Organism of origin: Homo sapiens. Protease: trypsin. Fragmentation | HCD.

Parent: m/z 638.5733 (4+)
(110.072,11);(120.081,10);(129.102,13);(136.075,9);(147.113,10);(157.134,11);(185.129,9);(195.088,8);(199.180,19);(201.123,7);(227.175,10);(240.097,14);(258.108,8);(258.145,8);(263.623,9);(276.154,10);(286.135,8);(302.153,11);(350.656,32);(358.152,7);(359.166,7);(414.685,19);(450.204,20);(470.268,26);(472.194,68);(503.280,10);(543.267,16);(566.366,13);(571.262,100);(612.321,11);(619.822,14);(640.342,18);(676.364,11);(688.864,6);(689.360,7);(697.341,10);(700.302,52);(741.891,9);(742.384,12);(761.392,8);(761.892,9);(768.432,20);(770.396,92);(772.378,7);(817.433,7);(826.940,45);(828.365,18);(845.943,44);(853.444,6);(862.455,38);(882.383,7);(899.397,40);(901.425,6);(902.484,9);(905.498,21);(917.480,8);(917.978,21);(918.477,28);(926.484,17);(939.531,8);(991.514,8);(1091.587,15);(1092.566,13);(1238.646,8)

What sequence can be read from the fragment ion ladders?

Since the precursor at m/z 638.5733 has charge 4+, its neutral mass is 2550.264 Da.

y ladder, starting at 19.018 for water plus a proton, read from the C-terminus:
y1 147.113: +128.095 = K
y2 276.154: +129.041 = E
y4 503.280: +227.126 = possibly A + R, or L/I + N, or Q + V
y5 640.342: +137.062 = H
y6 768.432: +128.090 = K
y7 905.498: +137.066 = H
y8 1091.587: +186.089 = W
y9 1238.646: +147.059 = F
From the end of the y ladder to the whole peptide (MH+): 1312.63 = a gap that this step does not resolve

b ladder, starting at 1.007 for a proton, read from the N-terminus:
b2 195.088: +194.081 = possibly G + H
b3 358.152: +163.064 = Y
b4 472.194: +114.042 = N
b5 571.262: +99.068 = V
b6 700.302: +129.040 = E
b7 828.365: +128.063 = Q
b8 899.397: +71.032 = A

From b 899.397, y 1238.646 and the neutral mass: 414.24 = a gap that this step does not resolve

Together the steps give (194.081 Da)YNVEQA(414.24 Da)FWHKH(227.126 Da)EK, with each open stretch written as its mass.

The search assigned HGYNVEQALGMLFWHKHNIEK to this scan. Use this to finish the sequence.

Gap 194.081 -> HG (194.080)
Gap 414.24 -> LGML (414.230)
Gap 227.126 -> NI (227.127)
The whole peptide comes to 2550.259 Da, against 2550.264 measured.

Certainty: 99%
Explained peaks: imm(H) (110.07) | imm(F) (120.08) | y1-18 (129.10) | imm(Y) (136.08) | y1 (147.11) | int. AL-28 (157.13) | int. AL (185.13) | b2 (195.09) | int. EQ-18 (240.10) | int. EQ (258.11) | y2-18 (258.15) | y2 (276.15) | b5^2+ (286.14) | int. LGM (302.15) | b6^2+ (350.66) | b3 (358.15) | b7^2+ (414.69) | b8^2+ (450.20) | b4 (472.19) | y4 (503.28) | a5 (543.27) | b5 (571.26) | y9^2+ (619.82) | y5 (640.34) | y10^2+ (676.36) | b6 (700.30) | y11^2+ (741.89) | y12-18^2+ (761.39) | y12-17^2+ (761.89) | y6 (768.43) | y12^2+ (770.40) | y13^2+ (826.94) | b7 (828.37) | y14-18^2+ (853.44) | y14^2+ (862.46) | b8-17 (882.38) | b8 (899.40) | y7 (905.50) | y15-18^2+ (917.48) | y15-17^2+ (917.98) | y15-17^2+ iso1 (918.48) | y15^2+ (926.48) | y8 (1091.59) | y9 (1238.65)